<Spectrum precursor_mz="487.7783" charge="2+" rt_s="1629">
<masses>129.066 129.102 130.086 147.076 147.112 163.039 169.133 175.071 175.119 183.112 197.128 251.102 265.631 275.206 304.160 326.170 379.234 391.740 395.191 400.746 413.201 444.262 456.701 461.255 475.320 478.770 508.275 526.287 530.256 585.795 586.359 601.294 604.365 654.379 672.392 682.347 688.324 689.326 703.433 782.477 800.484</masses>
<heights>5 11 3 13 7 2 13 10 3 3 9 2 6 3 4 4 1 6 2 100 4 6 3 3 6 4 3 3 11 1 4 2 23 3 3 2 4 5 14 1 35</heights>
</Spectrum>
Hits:
* SSPVESLKK, 99%
Chemical formula: C42H75N11O15
Calculated monoisotopic mass: 973.5444 Da
Protein: Eukaryotic translation initiation factor 4E transporter (EIF4ENIF1, Q9NRA8)
Protein positions: 77-85
Precursor neutral mass: 973.542 Da
Residues whose order the peaks leave open: S6-L7
Identified fragments: [(129.10, "y1-H2O"), (130.09, "y1-NH3"), (147.08, "a2"), (147.11, "y1"), (169.13, "int(PV-CO)"), (175.07, "b2"), (197.13, "int(PV)"), (275.21, "y2"), (326.17, "int(PVE)"), (391.74, "y7-H2O²⁺"), (400.75, "y7²⁺"), (413.20, "int(SPVE)"), (444.26, "y8²⁺"), (475.32, "y4"), (478.77, "prec-H2O²⁺"), (526.29, "int(PVESL)"), (586.36, "y5-H2O"), (604.37, "y5"), (654.38, "int(PVESLK)"), (703.43, "y6"), (782.48, "y7-H2O"), (800.48, "y7")]

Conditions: The sample comes from Homo sapiens. Enzyme used for proteolysis: trypsin. Spectra were acquired by HCD fragmentation.